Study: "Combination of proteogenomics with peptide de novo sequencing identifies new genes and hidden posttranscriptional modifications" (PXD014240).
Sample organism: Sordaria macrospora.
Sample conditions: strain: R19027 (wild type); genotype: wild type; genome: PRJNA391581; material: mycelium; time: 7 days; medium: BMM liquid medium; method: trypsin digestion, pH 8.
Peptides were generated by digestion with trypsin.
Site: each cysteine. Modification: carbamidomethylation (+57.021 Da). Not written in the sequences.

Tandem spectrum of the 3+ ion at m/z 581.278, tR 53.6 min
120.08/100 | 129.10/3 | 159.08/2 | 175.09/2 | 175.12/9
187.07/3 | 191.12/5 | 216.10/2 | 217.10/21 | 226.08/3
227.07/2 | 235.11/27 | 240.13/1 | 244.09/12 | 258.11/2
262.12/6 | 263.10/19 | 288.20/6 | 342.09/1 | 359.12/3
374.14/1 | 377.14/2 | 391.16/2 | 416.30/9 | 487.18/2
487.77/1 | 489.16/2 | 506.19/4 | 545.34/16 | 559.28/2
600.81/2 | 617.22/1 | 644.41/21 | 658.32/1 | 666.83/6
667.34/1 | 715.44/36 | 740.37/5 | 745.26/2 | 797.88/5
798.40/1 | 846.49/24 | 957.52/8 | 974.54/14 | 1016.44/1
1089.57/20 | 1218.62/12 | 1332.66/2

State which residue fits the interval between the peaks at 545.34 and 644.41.
Difference 99.07, in line with valine (V) (residue mass 99.07).

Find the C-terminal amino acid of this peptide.
It is arginine (R).

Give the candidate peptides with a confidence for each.
1. FDFNEDQMAVEKLR	99%

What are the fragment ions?
175.12,y1
216.10,NE-CO internal
226.08,NE-H2O internal
235.11,a2
244.09,NE internal
262.12,FN internal
263.10,b2
288.20,y2
359.12,NED internal
377.14,DFN internal
391.16,FNE internal
416.30,y3
487.18,NEDQ internal
487.77,y8++
506.19,DFNE internal
545.34,y4
600.81,y10-H2O++
644.41,y5
658.32,y11-NH3++
666.83,y11++
715.44,y6
740.37,y12++
797.88,y13++
846.49,y7
957.52,y8-NH3
974.54,y8
1089.57,y9
1218.62,y10
1332.66,y11

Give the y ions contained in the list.
y1, y2, y3, y4, y5, y6, y7, y8, y9, y10, y11, y12 and y13.

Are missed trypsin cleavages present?
Yes; the enzyme missed 1, after K12.